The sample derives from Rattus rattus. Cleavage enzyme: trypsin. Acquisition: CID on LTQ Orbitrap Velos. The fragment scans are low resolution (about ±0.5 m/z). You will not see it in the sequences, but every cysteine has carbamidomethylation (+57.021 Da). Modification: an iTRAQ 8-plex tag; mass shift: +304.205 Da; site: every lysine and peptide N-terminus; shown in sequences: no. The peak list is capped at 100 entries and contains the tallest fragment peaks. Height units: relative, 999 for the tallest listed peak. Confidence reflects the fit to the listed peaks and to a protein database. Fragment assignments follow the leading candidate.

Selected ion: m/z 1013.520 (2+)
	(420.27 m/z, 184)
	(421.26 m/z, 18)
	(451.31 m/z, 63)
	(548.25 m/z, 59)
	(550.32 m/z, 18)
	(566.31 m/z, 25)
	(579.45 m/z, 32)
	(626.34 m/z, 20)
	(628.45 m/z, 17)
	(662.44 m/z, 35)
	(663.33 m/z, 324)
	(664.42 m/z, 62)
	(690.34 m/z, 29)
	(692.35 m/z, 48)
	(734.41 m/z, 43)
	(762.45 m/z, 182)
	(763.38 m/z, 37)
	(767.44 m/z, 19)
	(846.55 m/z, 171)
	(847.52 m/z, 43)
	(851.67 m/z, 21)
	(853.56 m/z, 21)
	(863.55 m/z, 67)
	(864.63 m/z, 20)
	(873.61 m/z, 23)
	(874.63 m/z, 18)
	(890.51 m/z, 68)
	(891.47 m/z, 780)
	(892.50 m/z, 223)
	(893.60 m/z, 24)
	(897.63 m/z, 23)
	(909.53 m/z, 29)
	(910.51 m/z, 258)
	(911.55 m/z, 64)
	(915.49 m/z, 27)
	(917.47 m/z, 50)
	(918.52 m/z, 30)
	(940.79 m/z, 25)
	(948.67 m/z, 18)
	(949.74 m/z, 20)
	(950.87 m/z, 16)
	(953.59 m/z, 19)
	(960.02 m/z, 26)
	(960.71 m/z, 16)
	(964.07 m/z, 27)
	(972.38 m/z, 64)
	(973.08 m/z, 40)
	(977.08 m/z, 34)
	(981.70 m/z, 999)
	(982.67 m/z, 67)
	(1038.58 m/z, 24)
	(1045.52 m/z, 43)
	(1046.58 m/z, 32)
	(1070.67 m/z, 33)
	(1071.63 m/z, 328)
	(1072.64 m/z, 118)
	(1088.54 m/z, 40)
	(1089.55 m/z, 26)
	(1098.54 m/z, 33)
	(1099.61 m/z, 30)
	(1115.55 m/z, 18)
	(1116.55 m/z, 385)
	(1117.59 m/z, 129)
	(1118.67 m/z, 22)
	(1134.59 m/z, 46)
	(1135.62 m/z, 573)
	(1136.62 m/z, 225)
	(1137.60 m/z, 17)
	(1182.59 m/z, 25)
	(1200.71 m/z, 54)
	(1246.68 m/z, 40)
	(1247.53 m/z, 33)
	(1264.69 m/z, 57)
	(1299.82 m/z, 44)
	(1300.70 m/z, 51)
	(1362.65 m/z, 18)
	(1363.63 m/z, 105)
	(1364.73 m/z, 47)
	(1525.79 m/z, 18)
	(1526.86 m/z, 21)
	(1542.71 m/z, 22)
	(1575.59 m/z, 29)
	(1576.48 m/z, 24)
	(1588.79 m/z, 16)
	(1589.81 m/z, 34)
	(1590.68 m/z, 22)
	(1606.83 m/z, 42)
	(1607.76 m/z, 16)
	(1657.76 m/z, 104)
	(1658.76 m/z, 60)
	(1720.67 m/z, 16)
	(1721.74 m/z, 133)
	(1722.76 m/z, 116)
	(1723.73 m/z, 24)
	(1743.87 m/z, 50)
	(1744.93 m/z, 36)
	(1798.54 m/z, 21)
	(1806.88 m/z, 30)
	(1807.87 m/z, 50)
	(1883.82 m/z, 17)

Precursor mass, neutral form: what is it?
Neutral mass = 2 × (m/z − 1.00728) = 2025.025 Da.

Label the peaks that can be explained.
y1 +K 451.31, y3 +GA 579.45, y6 +PSM[Oxidation] 910.51, y7 +A 981.70, y8 +G 1038.58, y9 +P 1135.62, y10 +E 1264.69, y11 +V 1363.63, y13 +QD 1606.83, b1 +D 420.27, b2 +Q 548.25, b3 +D 663.33, b4 +V 762.45, b5 +E 891.47, b7 +PG 1045.52, b8 +A 1116.55, b10 +PS 1300.70, y10-H2O 1246.68, y13-H2O 1588.79, y13-NH3 1589.81, b8-H2O 1098.54, a4 734.41, a8 1088.54, b1 13C 421.26, b3 13C 664.42, b4 13C 763.38, y6 13C 911.55, y7 13C 982.67, b7 13C 1046.58, y9 13C 1136.62, y10-H2O 13C 1247.53, y11 13C 1364.73, y13-NH3 13C 1590.68, y13 13C 1607.76

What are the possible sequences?
DQDVEPGAPSM[Oxidation]GAK
Reliability: almost certain
Could also be: none found